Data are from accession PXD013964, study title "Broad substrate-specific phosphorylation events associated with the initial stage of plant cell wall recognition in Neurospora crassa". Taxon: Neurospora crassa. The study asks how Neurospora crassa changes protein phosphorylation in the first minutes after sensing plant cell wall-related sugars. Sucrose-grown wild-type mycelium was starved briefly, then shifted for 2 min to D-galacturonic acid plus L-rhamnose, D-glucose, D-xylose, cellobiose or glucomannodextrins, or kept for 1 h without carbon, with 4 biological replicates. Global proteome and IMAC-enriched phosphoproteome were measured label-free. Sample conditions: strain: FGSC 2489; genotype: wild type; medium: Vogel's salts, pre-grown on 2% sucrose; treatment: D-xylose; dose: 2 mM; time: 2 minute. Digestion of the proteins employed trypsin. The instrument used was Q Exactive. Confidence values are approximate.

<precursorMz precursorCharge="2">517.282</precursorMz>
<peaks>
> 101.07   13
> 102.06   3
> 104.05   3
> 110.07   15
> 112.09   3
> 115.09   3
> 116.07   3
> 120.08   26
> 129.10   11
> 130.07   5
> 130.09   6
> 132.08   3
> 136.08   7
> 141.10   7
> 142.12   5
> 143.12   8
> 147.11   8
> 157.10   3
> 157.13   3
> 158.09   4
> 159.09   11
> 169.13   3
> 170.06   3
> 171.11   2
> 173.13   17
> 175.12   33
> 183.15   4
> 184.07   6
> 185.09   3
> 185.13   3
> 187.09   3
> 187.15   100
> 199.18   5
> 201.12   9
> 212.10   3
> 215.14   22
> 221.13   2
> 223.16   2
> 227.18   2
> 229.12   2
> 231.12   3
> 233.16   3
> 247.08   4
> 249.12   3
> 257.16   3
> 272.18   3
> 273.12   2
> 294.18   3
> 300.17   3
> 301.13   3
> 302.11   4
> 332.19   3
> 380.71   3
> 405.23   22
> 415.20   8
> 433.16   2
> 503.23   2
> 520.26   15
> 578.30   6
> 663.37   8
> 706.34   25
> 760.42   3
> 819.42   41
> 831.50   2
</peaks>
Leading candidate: TILWDMVR 90%
PTMs: none
Calculated mass: 1032.5426 Da
Explained intensity: 58%
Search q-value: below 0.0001
Precursor neutral mass: 1032.549 Da
Order not shown by the fragments: T1-I2, M6-V7
Explained peaks:
immonium M	104.05
immonium R-NH3	112.09
y1-NH3	158.09
immonium W	159.09
y1	175.12
a2	187.15
int. IL-CO	199.18
b2	215.14
int. IL	227.18
int. MV	231.12
int. DM	247.08
y2-NH3	257.16
int. LW-CO	272.18
int. LW	300.17
int. WD	302.11
y3	405.23
int. LWD	415.20
int. WDM	433.16
y4-NH3	503.23
y4	520.26
y5	706.34
y6	819.42